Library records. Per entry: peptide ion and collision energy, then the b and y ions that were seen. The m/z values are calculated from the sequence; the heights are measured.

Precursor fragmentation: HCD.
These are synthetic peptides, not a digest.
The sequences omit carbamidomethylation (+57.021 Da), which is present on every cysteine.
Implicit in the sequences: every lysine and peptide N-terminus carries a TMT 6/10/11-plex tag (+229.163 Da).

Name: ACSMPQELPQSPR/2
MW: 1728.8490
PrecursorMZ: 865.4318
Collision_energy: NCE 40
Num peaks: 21
175.1190 22 y1
272.1717 36 y2
301.2073 52 b1
359.2037 14 y3
461.2380 57 b2
487.2623 3 y4
548.2700 93 b3
584.3151 51 y5
635.3165 1 y11^2
679.3105 100 b4
697.3992 45 y6
776.3632 3 b5
826.4418 6 y7
904.4218 20 b6
954.5003 4 y8
1033.4645 32 b7
1051.5531 35 y9
1146.5485 8 b8
1182.5936 6 y10
1269.6256 7 y11
1429.6562 6 y12

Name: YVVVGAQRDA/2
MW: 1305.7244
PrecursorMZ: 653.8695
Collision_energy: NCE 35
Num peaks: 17
205.0819 9 y2
361.1830 7 y3
393.2336 100 b1
489.2416 4 y4
492.3019 92 b2
551.8322 37 b8^2
560.2787 6 y5
591.3704 94 b3
609.3456 50 b9^2
617.3002 37 y6
690.4388 55 b4
716.3686 42 y7
747.4603 50 b5
815.4370 56 y8
818.4974 38 b6
914.5054 60 y9
946.5559 19 b7

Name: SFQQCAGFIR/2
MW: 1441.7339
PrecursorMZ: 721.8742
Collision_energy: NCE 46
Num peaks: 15
175.1190 100 y1
288.2030 15 y2
317.2022 67 b1
435.2714 6 y3
464.2707 64 b2
492.2929 10 y4
563.3300 12 y5
592.3292 71 b3
720.3878 33 b4
723.3607 8 y6
851.4193 5 y7
880.4185 17 b5
951.4556 8 b6
979.4778 5 y8
1008.4771 14 b7